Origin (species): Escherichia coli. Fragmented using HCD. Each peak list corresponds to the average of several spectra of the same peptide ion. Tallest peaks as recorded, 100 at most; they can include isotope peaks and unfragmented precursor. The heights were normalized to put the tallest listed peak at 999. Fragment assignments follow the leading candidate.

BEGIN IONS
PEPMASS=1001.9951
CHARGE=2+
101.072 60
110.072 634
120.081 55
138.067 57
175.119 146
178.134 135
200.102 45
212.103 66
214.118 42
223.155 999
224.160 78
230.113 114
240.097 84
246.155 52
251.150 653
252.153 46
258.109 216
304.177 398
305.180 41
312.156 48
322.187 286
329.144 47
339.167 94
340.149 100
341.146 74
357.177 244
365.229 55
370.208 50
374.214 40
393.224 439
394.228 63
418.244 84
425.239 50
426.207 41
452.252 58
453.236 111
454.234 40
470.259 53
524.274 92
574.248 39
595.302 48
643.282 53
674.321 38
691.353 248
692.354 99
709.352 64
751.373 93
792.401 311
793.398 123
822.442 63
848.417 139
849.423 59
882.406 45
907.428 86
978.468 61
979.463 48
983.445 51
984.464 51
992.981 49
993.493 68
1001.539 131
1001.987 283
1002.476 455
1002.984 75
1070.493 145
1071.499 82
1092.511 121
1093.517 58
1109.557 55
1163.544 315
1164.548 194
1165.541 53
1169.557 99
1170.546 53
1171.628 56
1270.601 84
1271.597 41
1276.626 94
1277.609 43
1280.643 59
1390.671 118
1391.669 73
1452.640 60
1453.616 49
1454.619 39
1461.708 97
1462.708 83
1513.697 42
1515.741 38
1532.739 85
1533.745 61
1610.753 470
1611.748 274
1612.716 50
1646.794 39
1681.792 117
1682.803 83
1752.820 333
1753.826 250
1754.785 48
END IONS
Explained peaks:
175.119,y(1)
246.155,y(2)
374.214,y(3)
691.353,y(6)
792.401,y(7)
907.428,y(8)
978.468,y(9)
1092.511,y(10)
1163.544,y(11)
1276.626,y(12)
1646.794,y(16)
258.109,b(2)
357.177,b(3)
470.259,b(4)
674.321,y(6)-17
1515.741,y(15)-18
240.097,b(2)-18
339.167,b(3)-18
340.149,b(3)-17
452.252,b(4)-18
453.236,b(4)-17
524.274,b(5)-17
595.302,b(6)-17
709.352,b(7)-18
822.442,b(8)-18
101.072,a(1)
230.113,a(2)
992.981,precursor-18^2
993.493,precursor-17^2
1001.987,precursor^2
370.208,internal IANA
454.234,b(4)-17+i
692.354,y(6)+i
793.398,y(7)+i
979.463,y(9)+i
1002.476,precursor^2+i
1002.984,precursor^2+2i
1093.517,y(10)+i
1164.548,y(11)+i
1165.541,y(11)+2i
1277.609,y(12)+i
ID: QEVLAAN[+0.9840]IANADTPGYQAR
Confidence: very high
Chemical formula: C85H135N25O31
Protein's organism: Escherichia coli